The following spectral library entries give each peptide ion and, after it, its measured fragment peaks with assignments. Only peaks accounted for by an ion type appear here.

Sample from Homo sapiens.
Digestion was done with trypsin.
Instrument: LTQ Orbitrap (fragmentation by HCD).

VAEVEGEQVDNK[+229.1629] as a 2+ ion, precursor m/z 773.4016
[102.054,11] <imm E>
[143.118,24] <a2>
[171.113,66] <b2>
[187.071,12] <internal-EG>
[201.087,23] <internal-AE>
[201.123,14] <internal-EV-CO>
[211.107,5] <internal-EV-H2O>
[229.118,25] <internal-EV>
[230.170,39] <intact tag>
[272.160,4] <a3>
[286.139,10] <internal-VEG>
[298.103,14] <internal-EGE-H2O>
[300.155,100] <b3>
[315.129,5] <internal-GEQ>
[316.114,4] <internal-EGE>
[371.227,5] <a4>
[376.275,31] <y1>
[399.224,10] <b4>
[415.182,4] <internal-EVEG>
[429.197,23] <internal-AEVE>
[490.318,83] <y2>
[585.286,4] <b6>
[588.317,5] <y3-NH3>
[605.345,94] <y3>
[704.413,59] <y4>
[814.462,5] <y5-H2O>
[815.441,19] <y5-NH3>
[832.474,47] <y5>
[961.515,15] <y6>
[1001.511,12] <y7-NH3>
[1018.535,86] <y7>
[1129.568,21] <y8-H2O>
[1130.557,12] <y8-NH3>
[1147.578,51] <y8>
[1246.642,10] <y9>
Estimated probability: 99%

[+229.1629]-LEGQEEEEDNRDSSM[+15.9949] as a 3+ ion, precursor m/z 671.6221
[102.055,52] <imm E>
[166.053,47] <y1>
[189.086,6] <y2-CH4SO>
[230.170,29] <intact tag>
[231.097,6] <internal-EE-CO>
[241.081,42] <internal-EE-H2O>
[253.085,24] <y2>
[259.091,16] <internal-EE>
[343.253,37] <b1>
[472.296,70] <b2>
[511.307,11] <b3-H2O>
[529.315,35] <b3>
[629.381,31] <a4>
[657.375,100] <b4>
[661.289,25] <y6-CH4SO>
[725.287,17] <y6>
[758.420,18] <a5>
[769.393,10] <b5-NH3>
[776.313,21] <y7-CH4SO>
[779.859,6] <b11^2>
[786.415,81] <b5>
[837.376,18] <b12^2>
[840.314,26] <y7>
[880.890,13] <b13^2>
[887.465,14] <a6>
[905.356,29] <y8-CH4SO>
[915.464,35] <b6>
[924.403,10] <b14^2>
[951.342,10] <y8-H2O>
[969.351,25] <y8>
[1034.397,18] <y9-CH4SO>
[1044.503,19] <b7>
[1080.391,13] <y9-H2O>
[1098.397,11] <y9>
Estimated probability: 99%

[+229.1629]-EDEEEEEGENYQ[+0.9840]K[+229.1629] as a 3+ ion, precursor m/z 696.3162
[102.055,30] <imm E>
[136.076,25] <imm Y>
[159.076,6] <internal-EG-CO>
[169.060,4] <internal-EG-H2O>
[187.071,18] <internal-EG>
[226.082,6] <internal-EN-H2O>
[230.170,35] <intact tag>
[231.098,4] <internal-EE-CO>
[241.082,19] <internal-EE-H2O>
[244.093,5] <internal-EN>
[245.077,7] <internal-DE>
[259.092,14] <internal-EE>
[359.212,5] <b1>
[376.275,100] <y1>
[474.239,20] <b2>
[487.306,14] <y2-H2O>
[505.317,85] <y2>
[603.282,27] <b3>
[668.381,44] <y3>
[704.325,8] <a4>
[732.323,50] <b4>
[765.397,15] <y4-NH3>
[782.424,23] <y4>
[833.371,13] <a5>
[861.366,67] <b5>
[894.439,3] <y5-NH3>
[911.469,5] <y5>
[951.461,7] <y6-NH3>
[962.409,10] <a6>
[968.490,10] <y6>
[972.400,9] <b6-H2O>
[990.408,57] <b6>
[1091.456,7] <a7>
[1101.442,3] <b7-H2O>
[1119.450,22] <b7>
[1158.467,6] <b8-H2O>
[1176.469,15] <b8>
[1305.517,9] <b9>
Estimated probability: 99%

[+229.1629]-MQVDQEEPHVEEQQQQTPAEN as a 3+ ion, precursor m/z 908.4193
[133.061,20] <y1>
[141.103,33] <internal-PA-CO>
[169.098,45] <internal-PA>
[201.088,16] <internal-AE>
[230.114,14] <internal-QT>
[230.171,26] <intact tag>
[244.094,42] <y2-H2O>
[257.125,16] <internal-QQ>
[262.104,14] <y2>
[298.141,48] <internal-PAE>
[315.132,16] <y3-H2O>
[361.212,14] <b1>
[412.185,13] <y4-H2O>
[413.168,21] <y4-NH3>
[430.195,100] <y4>
[531.242,20] <y5>
[662.316,65] <b9^2>
[703.368,22] <b4>
[711.850,20] <b10^2>
[776.372,25] <b11^2>
[840.893,38] <b12^2>
[904.920,29] <b13^2>
[905.424,48] <b13^2 isotope>
[960.460,16] <b6>
[968.951,21] <b14^2>
[1032.981,14] <b15^2>
[1089.511,42] <b7>
[1138.529,13] <b17-H2O^2>
Estimated probability: 99%